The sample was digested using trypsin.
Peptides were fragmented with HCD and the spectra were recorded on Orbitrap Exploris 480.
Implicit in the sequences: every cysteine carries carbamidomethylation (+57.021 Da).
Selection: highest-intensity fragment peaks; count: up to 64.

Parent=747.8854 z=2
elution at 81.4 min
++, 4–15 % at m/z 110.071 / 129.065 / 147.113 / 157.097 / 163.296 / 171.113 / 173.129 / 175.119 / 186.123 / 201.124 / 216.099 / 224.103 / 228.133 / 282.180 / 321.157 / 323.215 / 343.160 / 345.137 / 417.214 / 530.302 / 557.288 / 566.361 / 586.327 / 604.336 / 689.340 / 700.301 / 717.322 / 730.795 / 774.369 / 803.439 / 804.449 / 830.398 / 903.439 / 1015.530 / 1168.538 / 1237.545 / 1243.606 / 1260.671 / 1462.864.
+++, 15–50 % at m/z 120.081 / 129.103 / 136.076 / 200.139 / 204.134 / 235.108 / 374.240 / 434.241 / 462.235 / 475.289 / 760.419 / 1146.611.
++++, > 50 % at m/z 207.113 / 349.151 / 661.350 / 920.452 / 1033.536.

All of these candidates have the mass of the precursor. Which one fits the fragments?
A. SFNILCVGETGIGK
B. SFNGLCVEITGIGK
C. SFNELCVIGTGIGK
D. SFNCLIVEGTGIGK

Choice A (SFNILCVGETGIGK). Count the b and y ions that match: 14 for A, 8 for B, 8 for C and 10 for D.

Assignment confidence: 99%
Identified fragments: 120.081 is immonium F, 129.103 is y1-18, 147.113 is y1, 157.097 is internal VG, 171.113 is internal GI, 186.123 is y2-18, 200.139 is internal NI-28, 204.134 is y2, 207.113 is a2, 228.133 is internal NI, 235.108 is b2, 321.157 is a3, 349.151 is b3, 374.240 is y4, 434.241 is a4, 462.235 is b4, 475.289 is y5, 586.327 is y6-18, 604.336 is y6, 661.350 is y7, 760.419 is y8, 903.439 is y9-17, 920.452 is y9, 1015.530 is y10-18, 1033.536 is y10, 1146.611 is y11, 1260.671 is y12